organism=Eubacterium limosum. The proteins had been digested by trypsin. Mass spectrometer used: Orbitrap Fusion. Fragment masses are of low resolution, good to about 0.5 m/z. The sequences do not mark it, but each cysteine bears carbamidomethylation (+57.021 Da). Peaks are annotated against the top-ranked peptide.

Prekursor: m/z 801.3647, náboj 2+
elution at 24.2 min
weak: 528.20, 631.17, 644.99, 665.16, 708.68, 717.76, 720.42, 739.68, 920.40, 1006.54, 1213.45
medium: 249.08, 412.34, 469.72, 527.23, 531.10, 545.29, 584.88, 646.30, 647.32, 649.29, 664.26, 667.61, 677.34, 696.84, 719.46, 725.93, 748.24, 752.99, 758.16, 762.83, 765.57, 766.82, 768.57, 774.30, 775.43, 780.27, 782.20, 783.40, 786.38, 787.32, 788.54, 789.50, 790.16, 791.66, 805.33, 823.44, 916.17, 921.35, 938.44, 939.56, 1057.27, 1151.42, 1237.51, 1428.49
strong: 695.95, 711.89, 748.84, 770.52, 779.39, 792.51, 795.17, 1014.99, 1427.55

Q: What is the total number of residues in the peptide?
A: It has 13 residues.

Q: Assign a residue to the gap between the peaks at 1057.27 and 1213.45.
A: The separation is 156.18, consistent with arginine (R) at residue mass 156.10.

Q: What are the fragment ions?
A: [(545.29, "y4"), (823.44, "y6"), (412.34, "y6 2+"), (938.44, "y7"), (469.72, "y7 2+"), (527.23, "y8 2+"), (677.34, "y11 2+"), (249.08, "b2"), (664.26, "b6"), (779.39, "b7"), (1057.27, "b9"), (1213.45, "b10"), (1427.55, "b12"), (805.33, "y6-H2O"), (920.40, "y7-H2O"), (921.35, "y7-NH3"), (1237.51, "y10-NH3"), (531.10, "b5-H2O"), (646.30, "b6-H2O"), (647.32, "b6-NH3"), (792.51, "precursor-H2O 2+"), (780.27, "b7 isotope"), (939.56, "y7 isotope"), (1428.49, "b12 isotope")]

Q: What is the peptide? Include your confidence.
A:
1) TFVSNDDYDRVDR - 0.99

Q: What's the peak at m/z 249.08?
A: m/z 249.08: b2, the first 2 residues (TF), charge 1+.

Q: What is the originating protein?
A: GntR family transcriptional regulator (PTZ04_11745, A0ABT5UPQ2), residues 415 to 427 (not unique: other genes encoding it, 2).

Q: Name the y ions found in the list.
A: y4, y6, y7, y8 and y11.

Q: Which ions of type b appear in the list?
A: b2, b6, b7, b9, b10 and b12.